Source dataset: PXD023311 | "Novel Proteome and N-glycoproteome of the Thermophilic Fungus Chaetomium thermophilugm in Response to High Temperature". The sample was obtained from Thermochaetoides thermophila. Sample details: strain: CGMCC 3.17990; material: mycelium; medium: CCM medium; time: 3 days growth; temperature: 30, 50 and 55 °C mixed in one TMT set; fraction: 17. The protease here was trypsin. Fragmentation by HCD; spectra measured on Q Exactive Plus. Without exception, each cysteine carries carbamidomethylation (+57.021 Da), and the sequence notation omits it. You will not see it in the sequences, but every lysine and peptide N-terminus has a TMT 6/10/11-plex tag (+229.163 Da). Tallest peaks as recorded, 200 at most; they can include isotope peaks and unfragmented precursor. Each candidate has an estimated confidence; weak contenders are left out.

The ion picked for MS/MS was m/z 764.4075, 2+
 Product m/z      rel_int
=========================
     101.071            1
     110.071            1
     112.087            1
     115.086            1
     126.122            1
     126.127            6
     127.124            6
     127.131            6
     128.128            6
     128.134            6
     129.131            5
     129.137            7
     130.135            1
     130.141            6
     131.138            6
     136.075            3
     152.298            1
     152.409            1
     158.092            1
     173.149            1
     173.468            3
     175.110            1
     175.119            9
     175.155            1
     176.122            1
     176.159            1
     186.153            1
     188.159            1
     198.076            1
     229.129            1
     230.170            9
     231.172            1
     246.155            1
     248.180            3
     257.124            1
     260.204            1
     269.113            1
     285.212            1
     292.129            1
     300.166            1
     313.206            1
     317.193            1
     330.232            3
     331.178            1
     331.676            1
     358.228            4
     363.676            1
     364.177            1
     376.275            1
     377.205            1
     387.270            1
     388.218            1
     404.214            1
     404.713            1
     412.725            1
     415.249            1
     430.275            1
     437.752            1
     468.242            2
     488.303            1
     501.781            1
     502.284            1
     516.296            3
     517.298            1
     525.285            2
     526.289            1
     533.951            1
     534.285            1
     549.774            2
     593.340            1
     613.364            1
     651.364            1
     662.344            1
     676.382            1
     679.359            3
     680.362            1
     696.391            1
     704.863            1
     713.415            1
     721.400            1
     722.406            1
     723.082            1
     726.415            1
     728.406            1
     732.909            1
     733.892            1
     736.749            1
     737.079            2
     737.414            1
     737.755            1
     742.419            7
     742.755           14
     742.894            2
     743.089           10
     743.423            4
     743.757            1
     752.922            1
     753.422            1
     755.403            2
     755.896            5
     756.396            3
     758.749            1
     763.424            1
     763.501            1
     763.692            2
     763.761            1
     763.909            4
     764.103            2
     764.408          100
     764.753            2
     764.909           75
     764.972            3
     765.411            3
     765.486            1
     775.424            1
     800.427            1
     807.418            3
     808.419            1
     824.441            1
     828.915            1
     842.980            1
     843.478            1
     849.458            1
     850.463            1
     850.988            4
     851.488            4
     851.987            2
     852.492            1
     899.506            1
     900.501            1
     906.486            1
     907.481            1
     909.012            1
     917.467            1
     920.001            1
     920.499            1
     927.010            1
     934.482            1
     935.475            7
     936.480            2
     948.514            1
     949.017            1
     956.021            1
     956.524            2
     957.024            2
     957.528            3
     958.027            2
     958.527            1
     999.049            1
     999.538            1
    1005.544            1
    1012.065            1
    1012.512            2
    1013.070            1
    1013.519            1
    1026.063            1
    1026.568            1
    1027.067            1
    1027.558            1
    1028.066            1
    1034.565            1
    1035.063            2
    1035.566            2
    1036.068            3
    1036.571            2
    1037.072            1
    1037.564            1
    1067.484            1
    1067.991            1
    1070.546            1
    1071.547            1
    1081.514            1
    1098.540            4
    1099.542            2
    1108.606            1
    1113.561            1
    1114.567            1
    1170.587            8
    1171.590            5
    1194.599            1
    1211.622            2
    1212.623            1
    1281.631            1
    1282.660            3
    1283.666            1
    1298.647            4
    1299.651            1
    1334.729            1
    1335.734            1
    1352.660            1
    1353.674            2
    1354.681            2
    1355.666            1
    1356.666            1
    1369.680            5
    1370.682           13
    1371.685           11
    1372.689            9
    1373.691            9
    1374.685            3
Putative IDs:
1. QGTYQQYLAAR, 0.99
Mods: only the fixed ones; Error: -2.6 ppm; Protein match: General negative regulator of transcription subunit (CTHT_0046170, G0S9K1); Protein positions: 552-562
Fragment matches:
imm Q: 101.071
imm R-NH3: 112.087
reporter ion: 126.122
reporter ion: 126.127
reporter ion: 127.124
reporter ion: 127.131
reporter ion: 128.128
reporter ion: 128.134
reporter ion: 129.131
reporter ion: 129.137
reporter ion: 130.135
reporter ion: 130.141
reporter ion: 131.138
imm Y: 136.075
y1-NH3: 158.092
y1: 175.119
y1 iso1: 176.122
y2-NH3: 229.129
cleaved tag: 230.170
cleaved tag iso1: 231.172
y2: 246.155
y3-NH3: 300.166
y3: 317.193
a1: 330.232
b1: 358.228
b2: 415.249
y4: 430.275
a3: 488.303
b3: 516.296
b3 iso1: 517.298
y5: 593.340
a4: 651.364
b4: 679.359
b4 iso1: 680.362
y6: 721.400
y6 iso1: 722.406
parent-H2O++: 755.403
parent-NH3++: 755.896
parent-NH3++ iso1: 756.396
parent++: 764.408
parent++ iso1: 764.909
parent++ iso2: 765.411
b5: 807.418
b5 iso1: 808.419
y7: 849.458
y7 iso1: 850.463
a6: 907.481
b6-H2O: 917.467
b6: 935.475
b6 iso1: 936.480
y8: 1012.512
y8 iso1: 1013.519
a7: 1070.546
a7 iso1: 1071.547
b7-NH3: 1081.514
b7: 1098.540
b7 iso1: 1099.542
y9: 1113.561
y9 iso1: 1114.567
y10: 1170.587
y10 iso1: 1171.590
b8-NH3: 1194.599
b8: 1211.622
b8 iso1: 1212.623
b9: 1282.660
b9 iso1: 1283.666